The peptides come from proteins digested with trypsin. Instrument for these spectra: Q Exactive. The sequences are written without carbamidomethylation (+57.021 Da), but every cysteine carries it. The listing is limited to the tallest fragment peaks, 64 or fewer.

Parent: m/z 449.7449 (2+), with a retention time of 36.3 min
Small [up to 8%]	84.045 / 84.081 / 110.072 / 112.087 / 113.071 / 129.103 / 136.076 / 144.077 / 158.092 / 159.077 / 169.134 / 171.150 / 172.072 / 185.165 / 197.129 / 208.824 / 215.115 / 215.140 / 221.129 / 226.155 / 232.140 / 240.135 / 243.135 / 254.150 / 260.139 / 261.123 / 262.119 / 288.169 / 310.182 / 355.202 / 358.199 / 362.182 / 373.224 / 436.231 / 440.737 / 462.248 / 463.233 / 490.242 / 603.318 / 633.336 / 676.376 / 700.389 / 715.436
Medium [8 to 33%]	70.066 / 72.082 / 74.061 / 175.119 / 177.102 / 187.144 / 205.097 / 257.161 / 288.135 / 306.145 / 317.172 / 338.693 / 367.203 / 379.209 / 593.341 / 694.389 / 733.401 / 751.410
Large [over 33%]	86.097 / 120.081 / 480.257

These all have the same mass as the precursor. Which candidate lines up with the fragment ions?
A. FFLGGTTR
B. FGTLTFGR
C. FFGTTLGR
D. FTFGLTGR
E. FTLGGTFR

B fits best. Ion matches (b and y): 2 for A, 9 for B, 3 for C, 3 for D and 3 for E.

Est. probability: 0.99
Assignments: 74.061: imm. T, 86.097: imm. L/I, 112.087: imm. R-NH3, 120.081: imm. F, 158.092: y1-NH3, 159.077: internal GT, 175.119: y1, 177.102: a2, 187.144: internal TL-CO, 197.129: internal TL-H2O, 205.097: b2, 215.115: y2-NH3, 215.140: internal TL, 232.140: y2, 288.135: b3-H2O, 288.169: y5-H2O++, 306.145: b3, 338.693: y6-H2O++, 362.182: y3-NH3, 367.203: y7-H2O++, 379.209: y3, 440.737: precursor-H2O++, 462.248: y4-H2O, 463.233: y4-NH3, 480.257: y4, 593.341: y5, 676.376: y6-H2O, 694.389: y6, 733.401: y7-H2O, 751.410: y7